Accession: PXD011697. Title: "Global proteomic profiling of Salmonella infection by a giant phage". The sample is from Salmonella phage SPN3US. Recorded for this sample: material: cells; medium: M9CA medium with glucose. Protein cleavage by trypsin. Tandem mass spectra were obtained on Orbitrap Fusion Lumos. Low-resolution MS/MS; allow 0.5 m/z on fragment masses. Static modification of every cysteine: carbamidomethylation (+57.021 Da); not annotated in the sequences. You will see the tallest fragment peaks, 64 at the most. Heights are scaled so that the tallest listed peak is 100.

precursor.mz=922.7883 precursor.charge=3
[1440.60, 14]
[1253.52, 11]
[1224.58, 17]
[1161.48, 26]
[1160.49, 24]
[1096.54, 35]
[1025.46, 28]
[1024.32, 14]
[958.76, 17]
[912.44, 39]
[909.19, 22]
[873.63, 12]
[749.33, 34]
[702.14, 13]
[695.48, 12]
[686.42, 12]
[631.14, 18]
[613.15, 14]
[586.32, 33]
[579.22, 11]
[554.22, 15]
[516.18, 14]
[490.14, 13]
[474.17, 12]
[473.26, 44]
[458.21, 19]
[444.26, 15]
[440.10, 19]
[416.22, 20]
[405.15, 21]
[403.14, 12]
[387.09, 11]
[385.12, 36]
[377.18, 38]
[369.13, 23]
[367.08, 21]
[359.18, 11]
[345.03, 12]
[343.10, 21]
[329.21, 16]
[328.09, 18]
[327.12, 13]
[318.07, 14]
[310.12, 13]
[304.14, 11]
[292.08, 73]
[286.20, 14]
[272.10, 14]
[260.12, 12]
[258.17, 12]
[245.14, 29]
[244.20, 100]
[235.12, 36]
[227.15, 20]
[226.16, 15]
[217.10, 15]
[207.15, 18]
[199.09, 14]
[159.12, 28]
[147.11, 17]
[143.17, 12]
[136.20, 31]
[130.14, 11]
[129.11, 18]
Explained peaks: y1+ 147.11, y2+ 244.20, y3+ 343.10, y4+ 444.26, y12++ 695.48, y16++ 873.63, y17++ 909.19, y18++ 958.76, y19++ 1024.32, b4+ 403.14, y1-H2O+ 129.11, y2-H2O+ 226.16, b3-H2O+ 328.09, b4-H2O+ 385.12, a2+ 217.10, a3+ 318.07, b2-H2O+ or y2-NH3+ 227.15, b5-H2O+ or y14+++ 516.18, b6-H2O+ or b13-H2O++ 631.14, immonium W 159.12
Ranking:
#1 EDTGMDAMVALSGVHPDTPLWVTVPK	0.90
Modifications: none
Elemental formula: C122H192N30O39S2
Precursor mass error: +1.0 ppm
Cleavages seen: 10 of 25
Protein's organism: Salmonella phage